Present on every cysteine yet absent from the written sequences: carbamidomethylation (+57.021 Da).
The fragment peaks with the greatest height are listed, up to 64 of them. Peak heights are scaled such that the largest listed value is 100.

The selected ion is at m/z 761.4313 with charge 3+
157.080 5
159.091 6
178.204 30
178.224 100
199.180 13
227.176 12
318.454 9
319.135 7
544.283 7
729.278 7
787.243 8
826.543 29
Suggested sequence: LLLETCQNELK[+114.0429]PGSVLLLK - 60%
Measured neutral mass: 2281.272 Da
Peak labels: a2 = 199.180, b2 = 227.176, y8 = 826.543

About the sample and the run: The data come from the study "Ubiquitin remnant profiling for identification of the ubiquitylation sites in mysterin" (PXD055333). The biological material was derived from Homo sapiens. Sample conditions: strain: HEK293T; material: cells; genotype: mysterin RING finger and ATPase mutant (H4014N/K2426A/K2775A) overexpression; extract: K-ε-GG ubiquitin remnant peptide enrichment. The digesting enzyme was trypsin. The instrument in this experiment was Orbitrap Fusion Lumos; ions were fragmented by HCD.